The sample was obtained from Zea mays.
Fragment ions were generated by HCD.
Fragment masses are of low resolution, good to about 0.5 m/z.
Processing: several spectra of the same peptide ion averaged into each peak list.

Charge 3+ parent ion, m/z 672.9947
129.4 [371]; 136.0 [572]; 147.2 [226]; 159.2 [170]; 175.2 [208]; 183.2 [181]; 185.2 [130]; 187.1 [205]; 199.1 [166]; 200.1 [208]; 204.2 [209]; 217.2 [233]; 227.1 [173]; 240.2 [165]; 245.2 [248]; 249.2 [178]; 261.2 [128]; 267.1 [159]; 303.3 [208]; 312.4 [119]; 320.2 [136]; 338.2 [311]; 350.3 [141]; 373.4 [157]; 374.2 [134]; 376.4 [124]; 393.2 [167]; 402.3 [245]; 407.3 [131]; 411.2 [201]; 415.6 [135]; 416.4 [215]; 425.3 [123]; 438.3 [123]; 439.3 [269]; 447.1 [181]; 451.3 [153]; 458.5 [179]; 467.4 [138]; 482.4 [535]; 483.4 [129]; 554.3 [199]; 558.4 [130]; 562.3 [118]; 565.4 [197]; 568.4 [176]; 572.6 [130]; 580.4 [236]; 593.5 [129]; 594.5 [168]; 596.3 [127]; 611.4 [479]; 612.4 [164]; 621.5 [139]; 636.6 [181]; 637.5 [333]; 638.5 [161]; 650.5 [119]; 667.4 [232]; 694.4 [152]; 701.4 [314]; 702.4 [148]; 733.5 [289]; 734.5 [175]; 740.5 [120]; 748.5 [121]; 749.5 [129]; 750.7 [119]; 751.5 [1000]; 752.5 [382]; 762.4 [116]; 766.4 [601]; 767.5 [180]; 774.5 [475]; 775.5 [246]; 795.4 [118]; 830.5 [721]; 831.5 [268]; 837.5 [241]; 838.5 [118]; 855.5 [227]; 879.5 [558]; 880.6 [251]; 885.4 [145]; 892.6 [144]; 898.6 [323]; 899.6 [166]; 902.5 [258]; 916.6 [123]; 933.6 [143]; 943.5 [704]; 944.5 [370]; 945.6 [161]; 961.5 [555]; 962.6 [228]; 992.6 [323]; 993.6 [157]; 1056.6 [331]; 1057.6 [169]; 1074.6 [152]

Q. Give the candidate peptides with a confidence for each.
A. EHALENGPIILEM(ox)DTYR (almost certain, 99%)

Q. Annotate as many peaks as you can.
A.
* 136.0 = immonium Y
* 175.2 = y1
* 249.2 = b2-H2O
* 267.1 = b2
* 320.2 = b3-H2O or y2-H2O
* 338.2 = y2 or b3
* 376.4 = b7^2
* 439.3 = y3
* 451.3 = b4
* 554.3 = y4
* 562.3 = b5-H2O
* 580.4 = b5
* 594.5 = b11^2
* 694.4 = b6
* 701.4 = y5
* 702.4 = y5 M+1
* 751.5 = b7
* 752.5 = b7 M+1
* 830.5 = y6
* 831.5 = y6 M+1
* 943.5 = y7
* 961.5 = b9
* 962.6 = b9 M+1
* 1056.6 = y8
* 1057.6 = y8 M+1
* 1074.6 = b10

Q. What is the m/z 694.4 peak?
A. At m/z 694.4 the ion is b6, which denotes the first 6 residues (EHALEN), charge 1+.